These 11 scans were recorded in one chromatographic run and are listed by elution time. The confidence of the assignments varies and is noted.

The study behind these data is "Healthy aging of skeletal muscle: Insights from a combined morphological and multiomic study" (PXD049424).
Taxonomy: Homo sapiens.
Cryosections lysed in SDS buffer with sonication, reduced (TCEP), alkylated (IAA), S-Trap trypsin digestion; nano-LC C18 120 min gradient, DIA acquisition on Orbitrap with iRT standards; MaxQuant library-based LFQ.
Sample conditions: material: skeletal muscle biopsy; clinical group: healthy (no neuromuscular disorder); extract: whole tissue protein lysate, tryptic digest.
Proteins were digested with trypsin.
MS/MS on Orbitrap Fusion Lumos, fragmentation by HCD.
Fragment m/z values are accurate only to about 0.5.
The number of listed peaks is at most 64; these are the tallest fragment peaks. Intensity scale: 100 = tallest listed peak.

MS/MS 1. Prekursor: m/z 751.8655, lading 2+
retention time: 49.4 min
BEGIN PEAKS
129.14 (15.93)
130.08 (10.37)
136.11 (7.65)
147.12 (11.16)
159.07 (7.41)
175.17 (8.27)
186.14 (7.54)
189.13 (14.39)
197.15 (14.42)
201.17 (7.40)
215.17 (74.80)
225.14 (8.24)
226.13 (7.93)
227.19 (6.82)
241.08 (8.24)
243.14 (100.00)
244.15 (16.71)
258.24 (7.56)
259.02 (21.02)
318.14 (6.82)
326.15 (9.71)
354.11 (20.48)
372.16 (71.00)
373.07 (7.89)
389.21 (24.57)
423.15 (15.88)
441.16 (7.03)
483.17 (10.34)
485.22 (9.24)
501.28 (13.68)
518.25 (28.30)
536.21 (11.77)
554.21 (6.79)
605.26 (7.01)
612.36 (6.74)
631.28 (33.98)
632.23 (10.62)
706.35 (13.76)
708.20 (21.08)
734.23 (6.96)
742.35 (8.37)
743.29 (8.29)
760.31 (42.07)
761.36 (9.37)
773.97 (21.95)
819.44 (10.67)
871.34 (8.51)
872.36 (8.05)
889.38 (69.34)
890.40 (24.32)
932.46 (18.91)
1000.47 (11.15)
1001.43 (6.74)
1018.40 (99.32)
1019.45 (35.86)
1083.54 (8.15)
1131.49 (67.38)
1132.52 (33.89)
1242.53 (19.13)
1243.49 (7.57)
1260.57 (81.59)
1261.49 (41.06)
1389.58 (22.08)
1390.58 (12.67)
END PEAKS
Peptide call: IEELEEEIEAE[+14.0157]R
Match confidence: 40%
Alternative assignments: IEELEEEIEAER[+14.0157] - 25%; IEELEEELEAER[+14.0157] - 25%
Assigned peaks, assuming the first:
mz,ion
175.17,y1
215.17,a2
225.14,b2-H2O
243.14,b2
318.14,y2
354.11,b3-H2O
372.16,b3
373.07,b3+i
389.21,y3
485.22,b4
518.25,y4
631.28,y5
632.23,y5+i
742.35,y6-H2O
760.31,y6
761.36,y6+i
871.34,y7-H2O
889.38,y7
890.40,y7+i
1000.47,y8-H2O
1018.40,y8
1019.45,y8+i
1131.49,y9
1132.52,y9+i
1242.53,y10-H2O
1260.57,y10
1261.49,y10+i
1389.58,y11
1390.58,y11+i

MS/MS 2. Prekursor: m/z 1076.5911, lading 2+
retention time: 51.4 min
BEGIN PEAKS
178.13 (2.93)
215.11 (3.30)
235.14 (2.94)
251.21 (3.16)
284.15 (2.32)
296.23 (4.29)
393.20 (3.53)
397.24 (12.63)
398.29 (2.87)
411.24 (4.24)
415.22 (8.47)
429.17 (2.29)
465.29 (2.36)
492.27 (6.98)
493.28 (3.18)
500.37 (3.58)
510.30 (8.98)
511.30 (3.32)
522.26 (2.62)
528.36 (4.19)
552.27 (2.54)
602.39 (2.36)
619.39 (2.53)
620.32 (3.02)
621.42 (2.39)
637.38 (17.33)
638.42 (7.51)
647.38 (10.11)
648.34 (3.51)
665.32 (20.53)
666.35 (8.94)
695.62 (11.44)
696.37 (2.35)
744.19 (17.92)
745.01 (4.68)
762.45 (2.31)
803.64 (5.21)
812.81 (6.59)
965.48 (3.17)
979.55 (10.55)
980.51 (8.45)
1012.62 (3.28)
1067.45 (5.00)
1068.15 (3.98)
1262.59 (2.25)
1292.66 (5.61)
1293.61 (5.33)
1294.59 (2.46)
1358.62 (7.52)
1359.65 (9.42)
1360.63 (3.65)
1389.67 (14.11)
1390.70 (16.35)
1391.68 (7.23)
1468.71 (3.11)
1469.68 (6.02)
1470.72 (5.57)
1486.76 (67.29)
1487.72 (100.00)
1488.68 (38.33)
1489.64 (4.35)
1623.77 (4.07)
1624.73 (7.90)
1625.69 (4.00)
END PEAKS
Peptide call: LTVTLHPPPTDSTLRPMFK via the M+1 peak
Match confidence: 99%
Matched intensity: 46%
Backbone bonds with an ion: 8 of 18
Taxon: Homo sapiens
Assigned peaks:
mz,ion
215.11,b2
296.23,b3-H2O
397.24,b4-H2O
398.29,b4-H2O+i
415.22,b4
500.37,a5
510.30,b5-H2O
522.26,y4
528.36,b5
637.38,a6
647.38,b6-H2O
665.32,b6
666.35,b6+i
695.62,y12(2+)
744.19,y13(2+)
762.45,b7
979.55,y8
1292.66,y11
1293.61,y11+i
1389.67,y12
1468.71,y13-H2O
1469.68,y13-NH3
1470.72,y13-NH3+i
1486.76,y13
1623.77,y14

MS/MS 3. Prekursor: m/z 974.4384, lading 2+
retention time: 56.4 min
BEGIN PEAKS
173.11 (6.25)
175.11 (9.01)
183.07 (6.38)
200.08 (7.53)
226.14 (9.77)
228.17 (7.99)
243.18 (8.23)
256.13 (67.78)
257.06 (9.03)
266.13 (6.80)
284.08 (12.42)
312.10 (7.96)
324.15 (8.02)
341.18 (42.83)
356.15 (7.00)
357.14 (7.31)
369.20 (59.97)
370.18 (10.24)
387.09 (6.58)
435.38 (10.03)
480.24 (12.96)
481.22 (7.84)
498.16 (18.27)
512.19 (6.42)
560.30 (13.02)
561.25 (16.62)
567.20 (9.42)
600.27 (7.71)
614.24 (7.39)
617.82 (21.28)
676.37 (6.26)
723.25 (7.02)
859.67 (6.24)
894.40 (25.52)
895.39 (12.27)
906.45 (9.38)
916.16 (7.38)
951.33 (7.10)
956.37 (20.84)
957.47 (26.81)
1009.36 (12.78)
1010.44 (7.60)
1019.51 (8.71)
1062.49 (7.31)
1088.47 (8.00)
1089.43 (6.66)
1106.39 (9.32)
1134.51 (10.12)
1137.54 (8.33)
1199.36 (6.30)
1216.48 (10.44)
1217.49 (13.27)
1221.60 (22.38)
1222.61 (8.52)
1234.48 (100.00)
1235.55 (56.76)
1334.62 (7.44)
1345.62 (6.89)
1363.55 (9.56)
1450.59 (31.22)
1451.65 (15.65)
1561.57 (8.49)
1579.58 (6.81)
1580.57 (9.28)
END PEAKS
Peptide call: [+27.9949]-INLESEPQDGNYFEHK
Match confidence: 85%
Mass error: -1.2 ppm
Matched intensity: 65%
Backbone bonds with an ion: 11 of 15
Taxon: Homo sapiens
Assigned peaks:
mz,ion
228.17,a2
256.13,b2
266.13,y2-H2O
284.08,y2
341.18,a3
369.20,b3
370.18,b3+i
480.24,b4-H2O
498.16,b4
560.30,y4
567.20,b5-H2O
617.82,y10(2+)
723.25,y5
894.40,y7
895.39,y7+i
1009.36,y8
1010.44,y8+i
1137.54,y9
1216.48,y10-H2O
1217.49,y10-NH3
1234.48,y10
1235.55,y10+i
1345.62,y11-H2O
1363.55,y11
1450.59,y12
1451.65,y12+i
1561.57,y13-H2O
1579.58,y13

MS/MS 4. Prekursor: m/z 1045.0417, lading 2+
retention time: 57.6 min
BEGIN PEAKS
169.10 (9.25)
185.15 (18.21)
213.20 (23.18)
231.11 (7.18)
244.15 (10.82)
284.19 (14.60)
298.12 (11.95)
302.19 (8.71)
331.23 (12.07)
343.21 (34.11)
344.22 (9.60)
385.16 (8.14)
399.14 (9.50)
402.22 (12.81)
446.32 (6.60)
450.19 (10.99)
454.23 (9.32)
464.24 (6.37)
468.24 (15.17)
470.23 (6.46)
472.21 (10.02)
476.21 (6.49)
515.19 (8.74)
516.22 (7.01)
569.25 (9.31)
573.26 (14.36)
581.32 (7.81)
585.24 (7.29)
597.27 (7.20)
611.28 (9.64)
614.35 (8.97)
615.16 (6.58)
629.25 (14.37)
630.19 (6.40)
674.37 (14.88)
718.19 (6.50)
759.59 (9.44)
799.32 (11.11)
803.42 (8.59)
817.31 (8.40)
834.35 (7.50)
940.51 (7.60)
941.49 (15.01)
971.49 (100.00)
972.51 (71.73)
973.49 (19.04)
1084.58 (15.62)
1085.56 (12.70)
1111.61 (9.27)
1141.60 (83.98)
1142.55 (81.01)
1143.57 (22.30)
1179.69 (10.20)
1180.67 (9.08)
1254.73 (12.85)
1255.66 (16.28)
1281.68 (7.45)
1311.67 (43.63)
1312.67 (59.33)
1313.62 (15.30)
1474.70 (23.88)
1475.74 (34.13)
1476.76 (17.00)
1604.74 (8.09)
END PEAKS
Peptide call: VLASNEYGIGLPAETTEPVK via the M+1 peak
Match confidence: 25%
Alternative assignments: VLASN[+0.9840]EYGIGLPAETTEPVK - 10%
The 1 Da shift has two readings: isotope or deamidation.
Assigned peaks, assuming the first:
mz,ion
185.15,a2
213.20,b2
284.19,b3
343.21,y3
454.23,y4-H2O
468.24,b5-NH3
472.21,y4
573.26,y5
597.27,b6-NH3
614.35,b6
674.37,y6
803.42,y7
817.31,b8-NH3
834.35,b8
971.49,y9
972.51,y9+i
1084.58,y10
1085.56,y10+i
1141.60,y11
1254.73,y12
1311.67,y13
1474.70,y14

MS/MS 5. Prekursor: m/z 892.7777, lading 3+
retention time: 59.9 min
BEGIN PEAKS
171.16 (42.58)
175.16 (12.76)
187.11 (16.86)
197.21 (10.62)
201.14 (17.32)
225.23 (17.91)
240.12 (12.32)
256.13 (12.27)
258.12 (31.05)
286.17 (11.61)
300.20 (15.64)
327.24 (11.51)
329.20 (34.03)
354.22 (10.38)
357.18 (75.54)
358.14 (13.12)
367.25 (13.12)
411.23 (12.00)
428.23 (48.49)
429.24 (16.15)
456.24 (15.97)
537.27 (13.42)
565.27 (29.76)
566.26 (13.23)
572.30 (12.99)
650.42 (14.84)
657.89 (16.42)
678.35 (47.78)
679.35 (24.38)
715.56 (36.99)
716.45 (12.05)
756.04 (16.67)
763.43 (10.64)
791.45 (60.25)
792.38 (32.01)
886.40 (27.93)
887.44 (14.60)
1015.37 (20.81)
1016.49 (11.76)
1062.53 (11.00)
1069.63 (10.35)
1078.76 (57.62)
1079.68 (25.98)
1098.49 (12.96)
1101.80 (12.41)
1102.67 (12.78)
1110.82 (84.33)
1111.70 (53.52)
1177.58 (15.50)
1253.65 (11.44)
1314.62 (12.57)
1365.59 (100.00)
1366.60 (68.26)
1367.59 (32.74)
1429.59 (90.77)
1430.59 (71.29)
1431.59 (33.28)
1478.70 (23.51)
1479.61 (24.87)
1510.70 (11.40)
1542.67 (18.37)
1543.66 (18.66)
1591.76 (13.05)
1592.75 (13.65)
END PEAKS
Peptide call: VAEGVPTTQHLLPGLM[+15.9949]EGQEYSFR via the M+1 peak
Match confidence: 85%
Matched intensity: 41%
Backbone bonds with an ion: 11 of 23
Taxon: Homo sapiens
Assigned peaks:
mz,ion
171.16,b2
175.16,y1
300.20,b3
329.20,a4
357.18,b4
358.14,b4+i
428.23,a5
456.24,b5
572.30,y4
715.56,y12(2+)
886.40,y7
887.44,y7+i
1015.37,y8
1016.49,y8+i
1110.82,y19(2+)
1177.58,b22(2+)
1314.62,y11-H2O
1429.59,y12
1430.59,y12+i
1542.67,y13
1543.66,y13+i

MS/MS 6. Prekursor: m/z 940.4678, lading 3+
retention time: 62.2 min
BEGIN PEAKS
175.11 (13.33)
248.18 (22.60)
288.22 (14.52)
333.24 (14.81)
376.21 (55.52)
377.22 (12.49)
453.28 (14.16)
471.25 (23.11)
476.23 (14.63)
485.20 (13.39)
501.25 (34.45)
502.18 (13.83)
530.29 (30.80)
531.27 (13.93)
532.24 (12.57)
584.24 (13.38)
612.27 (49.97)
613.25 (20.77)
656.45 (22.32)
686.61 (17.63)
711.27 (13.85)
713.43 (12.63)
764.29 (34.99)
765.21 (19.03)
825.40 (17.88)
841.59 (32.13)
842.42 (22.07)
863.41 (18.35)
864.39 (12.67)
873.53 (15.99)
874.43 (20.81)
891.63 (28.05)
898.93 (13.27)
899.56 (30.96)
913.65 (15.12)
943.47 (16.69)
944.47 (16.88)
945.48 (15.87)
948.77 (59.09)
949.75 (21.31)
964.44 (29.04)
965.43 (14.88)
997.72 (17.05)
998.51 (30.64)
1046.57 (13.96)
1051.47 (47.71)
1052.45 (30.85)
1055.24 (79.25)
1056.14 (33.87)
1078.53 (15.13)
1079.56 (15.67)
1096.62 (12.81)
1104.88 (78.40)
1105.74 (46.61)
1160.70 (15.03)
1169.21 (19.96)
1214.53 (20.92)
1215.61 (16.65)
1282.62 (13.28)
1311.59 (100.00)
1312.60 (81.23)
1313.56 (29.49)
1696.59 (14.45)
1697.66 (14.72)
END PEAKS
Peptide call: KGFC[+47.9847]QVNVVDRPGPPVGPVSFDEVTK
Match confidence: 75%
Assigned peaks:
mz,ion
248.18,y2
333.24,b3
476.23,y4
584.24,a5
612.27,b5
613.25,b5+i
686.61,y13(2+)
711.27,b6
764.29,b14-H2O(2+)
825.40,y7 or b7
841.59,y16(2+)
898.93,y17(2+)
948.77,y18(2+) or b18(2+)
1055.24,y20(2+)
1078.53,y10
1104.88,y21(2+)

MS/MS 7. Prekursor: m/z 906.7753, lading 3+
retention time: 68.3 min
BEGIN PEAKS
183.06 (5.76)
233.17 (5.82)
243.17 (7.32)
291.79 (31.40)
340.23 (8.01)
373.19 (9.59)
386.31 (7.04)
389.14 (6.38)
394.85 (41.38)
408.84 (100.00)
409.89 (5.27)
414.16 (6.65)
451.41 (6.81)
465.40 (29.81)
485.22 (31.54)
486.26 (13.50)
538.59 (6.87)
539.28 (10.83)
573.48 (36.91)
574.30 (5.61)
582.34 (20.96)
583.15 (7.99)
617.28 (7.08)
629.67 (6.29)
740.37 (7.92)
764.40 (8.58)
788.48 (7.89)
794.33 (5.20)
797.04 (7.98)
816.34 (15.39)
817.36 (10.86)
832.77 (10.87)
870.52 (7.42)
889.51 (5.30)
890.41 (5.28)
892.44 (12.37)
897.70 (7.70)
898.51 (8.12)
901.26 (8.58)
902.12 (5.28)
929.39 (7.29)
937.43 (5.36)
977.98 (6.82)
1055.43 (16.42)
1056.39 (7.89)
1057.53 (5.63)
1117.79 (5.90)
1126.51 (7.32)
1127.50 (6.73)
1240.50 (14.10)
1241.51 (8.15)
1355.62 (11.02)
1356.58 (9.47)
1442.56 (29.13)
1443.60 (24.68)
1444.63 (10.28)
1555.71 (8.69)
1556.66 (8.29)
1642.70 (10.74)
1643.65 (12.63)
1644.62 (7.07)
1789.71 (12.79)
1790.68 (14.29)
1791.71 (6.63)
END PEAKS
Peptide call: RQEAPPHIFSISDNAYQFMLTD[-18.0106]R
Match confidence: 60%
Alternative assignments: RQEAPPHIFSISDNAYQFMLT[-18.0106]DR - 30%
The site of the modification is ambiguous.
Assigned peaks, assuming the first:
mz,ion
243.17,b4(2+)
291.79,b5(2+)
340.23,b6(2+)
373.19,y3
386.31,a3
408.84,b7(2+)
414.16,b3
465.40,b8(2+)
485.22,b4
486.26,y4
539.28,b9(2+)
573.48,b10-H2O(2+)
582.34,b5 or b10(2+)
617.28,y5
740.37,b13(2+)
764.40,y6
797.04,b14(2+)
816.34,b7
832.77,b15(2+)
892.44,y7
929.39,b8
977.98,b17(2+)
1055.43,y8
1056.39,y8+i
1117.79,y19(2+)
1126.51,y9
1240.50,y10
1241.51,y10+i
1355.62,y11
1356.58,y11+i
1442.56,y12
1443.60,y12+i
1555.71,y13
1556.66,y13+i
1642.70,y14
1643.65,y14+i
1789.71,y15
1790.68,y15+i

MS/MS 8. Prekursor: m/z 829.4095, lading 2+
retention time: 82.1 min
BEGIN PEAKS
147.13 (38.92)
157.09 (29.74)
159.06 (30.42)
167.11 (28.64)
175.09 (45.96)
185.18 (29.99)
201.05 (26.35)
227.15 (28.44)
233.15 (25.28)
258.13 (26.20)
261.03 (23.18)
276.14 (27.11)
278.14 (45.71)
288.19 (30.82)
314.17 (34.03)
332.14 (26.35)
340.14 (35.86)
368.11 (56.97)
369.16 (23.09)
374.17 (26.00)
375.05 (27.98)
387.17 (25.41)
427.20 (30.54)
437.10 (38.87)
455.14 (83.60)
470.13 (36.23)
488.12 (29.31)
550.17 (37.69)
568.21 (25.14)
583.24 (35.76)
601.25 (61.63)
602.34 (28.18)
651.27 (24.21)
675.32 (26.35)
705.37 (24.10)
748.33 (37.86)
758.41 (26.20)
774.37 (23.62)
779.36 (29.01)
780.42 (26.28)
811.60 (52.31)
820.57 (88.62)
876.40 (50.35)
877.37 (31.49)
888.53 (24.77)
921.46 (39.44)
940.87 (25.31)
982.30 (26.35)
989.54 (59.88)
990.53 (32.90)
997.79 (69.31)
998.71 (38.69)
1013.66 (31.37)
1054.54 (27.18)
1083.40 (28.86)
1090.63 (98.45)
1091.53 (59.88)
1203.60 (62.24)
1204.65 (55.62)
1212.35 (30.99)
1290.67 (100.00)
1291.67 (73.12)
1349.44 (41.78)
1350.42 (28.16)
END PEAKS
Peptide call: [+27.9949]-DSHSLTTNIMEILR
Match confidence: 80%
Alternative assignments: DS[+27.9949]HSLTTNIMEILR - 5%
The site of the modification is ambiguous.
Taxon: Homo sapiens
Assigned peaks, assuming the first:
mz,ion
157.09,y1-H2O
175.09,y1
288.19,y2
340.14,a3
368.11,b3
437.10,b4-H2O
455.14,b4
550.17,b5-H2O
568.21,b5
651.27,b6-H2O
705.37,y12-H2O(2+)
774.37,y6
820.57,prec-H2O(2+)
888.53,y7
989.54,y8
990.53,y8+i
1090.63,y9
1091.53,y9+i
1203.60,y10
1204.65,y10+i
1290.67,y11
1291.67,y11+i

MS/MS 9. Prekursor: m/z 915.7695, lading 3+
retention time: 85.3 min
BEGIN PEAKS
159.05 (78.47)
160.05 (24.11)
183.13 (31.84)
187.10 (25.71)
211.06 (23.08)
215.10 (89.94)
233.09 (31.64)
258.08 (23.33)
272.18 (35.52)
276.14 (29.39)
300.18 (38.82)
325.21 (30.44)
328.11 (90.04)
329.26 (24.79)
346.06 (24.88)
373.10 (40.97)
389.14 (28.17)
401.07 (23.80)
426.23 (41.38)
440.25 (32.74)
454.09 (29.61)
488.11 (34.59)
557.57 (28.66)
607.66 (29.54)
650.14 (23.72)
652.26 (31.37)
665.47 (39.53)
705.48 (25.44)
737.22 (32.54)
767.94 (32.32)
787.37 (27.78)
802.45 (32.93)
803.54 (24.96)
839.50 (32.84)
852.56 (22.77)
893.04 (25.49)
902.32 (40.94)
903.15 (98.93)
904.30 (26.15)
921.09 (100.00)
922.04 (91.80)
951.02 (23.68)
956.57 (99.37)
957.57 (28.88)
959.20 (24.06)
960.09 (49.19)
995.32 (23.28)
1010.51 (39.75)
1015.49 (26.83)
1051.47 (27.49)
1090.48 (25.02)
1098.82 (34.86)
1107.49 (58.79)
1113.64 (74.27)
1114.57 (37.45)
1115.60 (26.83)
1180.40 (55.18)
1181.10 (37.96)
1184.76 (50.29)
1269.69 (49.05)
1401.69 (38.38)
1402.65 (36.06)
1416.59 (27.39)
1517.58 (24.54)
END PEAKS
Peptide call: MTLWWDAPLN[+0.9840]DGC[+57.0215]APITHYIIEK
Match confidence: 55%
Alternative assignments: MTLWWDAPLNDGC[+57.0215]APITHYIIEK via the M+1 peak - 20%
The 1 Da shift has two readings: isotope or deamidation.
Assigned peaks, assuming the first:
mz,ion
159.05,W immonium
215.10,b2-H2O
233.09,b2
258.08,y2-H2O
276.14,y2
346.06,b3
389.14,y3
557.57,y9(2+)
665.47,y5
802.45,y6
1107.49,y19(2+)
1113.64,y9
1184.76,y10
1401.69,y12 or b12

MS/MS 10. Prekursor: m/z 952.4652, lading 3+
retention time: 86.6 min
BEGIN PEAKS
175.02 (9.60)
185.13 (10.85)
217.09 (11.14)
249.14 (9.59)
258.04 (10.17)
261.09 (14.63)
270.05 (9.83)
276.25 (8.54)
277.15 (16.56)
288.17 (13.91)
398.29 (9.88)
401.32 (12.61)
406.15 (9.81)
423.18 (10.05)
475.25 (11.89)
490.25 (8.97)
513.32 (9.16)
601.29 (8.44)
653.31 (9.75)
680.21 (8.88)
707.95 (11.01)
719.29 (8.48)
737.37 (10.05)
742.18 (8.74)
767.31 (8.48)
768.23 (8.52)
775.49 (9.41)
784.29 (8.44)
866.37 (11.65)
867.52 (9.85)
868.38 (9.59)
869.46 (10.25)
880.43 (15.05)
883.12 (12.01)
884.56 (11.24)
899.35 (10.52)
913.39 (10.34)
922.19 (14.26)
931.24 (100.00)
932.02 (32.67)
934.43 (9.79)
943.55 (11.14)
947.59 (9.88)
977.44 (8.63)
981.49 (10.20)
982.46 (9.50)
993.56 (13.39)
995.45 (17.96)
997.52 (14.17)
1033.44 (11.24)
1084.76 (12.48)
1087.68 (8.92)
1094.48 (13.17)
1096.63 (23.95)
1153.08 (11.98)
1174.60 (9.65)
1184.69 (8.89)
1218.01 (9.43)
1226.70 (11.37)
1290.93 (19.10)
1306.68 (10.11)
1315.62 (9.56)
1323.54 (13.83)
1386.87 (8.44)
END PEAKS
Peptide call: TSVLC[+47.9847]KWEPPLDDGGSEIINYTLEK
Match confidence: 85%
Mass error: +5.4 ppm
Matched intensity: 35%
Backbone bonds with an ion: 11 of 24
Taxon: Homo sapiens
Assigned peaks:
mz,ion
276.25,y2
288.17,b3
401.32,b4
490.25,y4
653.31,y5
680.21,b6
767.31,y6 or b13(2+)
866.37,b7
880.43,y7
931.24,y17(2+)
977.44,b8-H2O
993.56,y8
995.45,b8 or y18(2+)
1174.60,b21-H2O(2+)
1290.93,b23(2+)
1306.68,y12-NH3
1323.54,y12

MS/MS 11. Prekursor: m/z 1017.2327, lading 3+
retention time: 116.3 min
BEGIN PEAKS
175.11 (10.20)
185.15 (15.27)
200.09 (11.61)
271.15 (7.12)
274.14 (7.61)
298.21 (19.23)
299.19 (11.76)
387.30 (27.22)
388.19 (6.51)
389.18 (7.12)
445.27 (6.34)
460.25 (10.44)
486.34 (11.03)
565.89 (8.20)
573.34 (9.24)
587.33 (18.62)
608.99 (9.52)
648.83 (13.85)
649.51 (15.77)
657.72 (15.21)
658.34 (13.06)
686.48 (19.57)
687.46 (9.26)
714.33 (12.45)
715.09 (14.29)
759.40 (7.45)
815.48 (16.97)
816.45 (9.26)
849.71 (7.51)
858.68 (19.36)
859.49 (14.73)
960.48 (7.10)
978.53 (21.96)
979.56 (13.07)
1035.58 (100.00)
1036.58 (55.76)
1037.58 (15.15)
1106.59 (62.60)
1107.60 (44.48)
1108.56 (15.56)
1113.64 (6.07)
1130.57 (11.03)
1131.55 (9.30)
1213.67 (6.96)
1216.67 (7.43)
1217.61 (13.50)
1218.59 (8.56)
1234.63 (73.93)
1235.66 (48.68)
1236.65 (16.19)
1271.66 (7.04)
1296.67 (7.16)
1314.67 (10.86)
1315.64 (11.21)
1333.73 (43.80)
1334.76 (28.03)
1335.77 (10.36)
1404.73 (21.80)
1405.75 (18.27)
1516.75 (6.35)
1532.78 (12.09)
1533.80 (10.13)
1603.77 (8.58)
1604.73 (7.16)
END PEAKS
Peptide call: IAIFGATGQTGLTTLAQAVQAGYEVTVLVR via the M+1 peak
Match confidence: 90%
Matched intensity: 80%
Backbone bonds with an ion: 21 of 29
Taxon: Homo sapiens
Assigned peaks:
mz,ion
175.11,y1
185.15,b2
274.14,y2
298.21,b3
387.30,y3
388.19,y3+i
445.27,b4
486.34,y4
565.89,b12(2+)
573.34,b6
587.33,y5
686.48,y6
687.46,y6+i
714.33,b15-H2O(2+) or b8-NH3
759.40,b16(2+)
815.48,y7
816.45,y7+i
858.68,b18(2+)
960.48,b10
978.53,y8
979.56,y8+i
1035.58,y9
1036.58,y9+i
1106.59,y10
1107.60,y10+i
1113.64,b12-NH3
1130.57,b12
1131.55,b12+i
1213.67,b13-H2O
1216.67,y11-H2O
1217.61,y11-NH3
1218.59,y11-NH3+i
1234.63,y11
1235.66,y11+i
1314.67,b14-H2O
1315.64,b14-NH3 or y12-H2O
1333.73,y12
1334.76,y12+i
1404.73,y13
1405.75,y13+i
1516.75,b16
1532.78,y14
1533.80,y14+i
1603.77,y15
1604.73,y15+i